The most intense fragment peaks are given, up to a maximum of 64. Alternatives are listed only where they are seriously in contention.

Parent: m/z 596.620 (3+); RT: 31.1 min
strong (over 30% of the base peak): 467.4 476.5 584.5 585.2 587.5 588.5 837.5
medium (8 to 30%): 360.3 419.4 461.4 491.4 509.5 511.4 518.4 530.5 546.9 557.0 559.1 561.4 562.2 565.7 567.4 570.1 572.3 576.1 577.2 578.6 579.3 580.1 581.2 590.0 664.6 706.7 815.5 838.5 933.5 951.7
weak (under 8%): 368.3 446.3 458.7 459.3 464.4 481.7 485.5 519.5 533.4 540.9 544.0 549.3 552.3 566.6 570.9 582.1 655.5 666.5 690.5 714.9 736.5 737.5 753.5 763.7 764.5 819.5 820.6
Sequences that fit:
* APAQAPEATPTYETGQR (fairly high, 90%)
Formula: C76H118N22O28
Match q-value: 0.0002
Neutral mass: 1786.838 Da
Order not shown by the fragments: A1-Q4, A5-E7, P10-T11, Y12-E13, G15-R17
What each peak is: 476.5 -> y8++, 837.5 -> b9+, 467.4 -> y8-H2O++ or b10++, 562.2 -> y10++, 509.5 -> b11-H2O++, 419.4 -> b9++, 461.4 -> y4+, 664.6 -> b13++, 838.5 -> b9+ isotope, 951.7 -> y8+, 572.3 -> y5-H2O+, 360.3 -> y3+, 736.5 -> b8+, 753.5 -> y6+, 368.3 -> b4+

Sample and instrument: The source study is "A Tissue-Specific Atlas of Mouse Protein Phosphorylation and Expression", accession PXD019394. This sample is of Mus musculus origin. Sample details: run type: fraction series; material: brain; extract: whole proteome, in-gel tryptic digest; fraction: 3. The protein sample was treated with trypsin for digestion. Spectra were acquired by CID fragmentation; the instrument was LTQ Orbitrap. The fragment scans are low resolution (about ±0.5 m/z).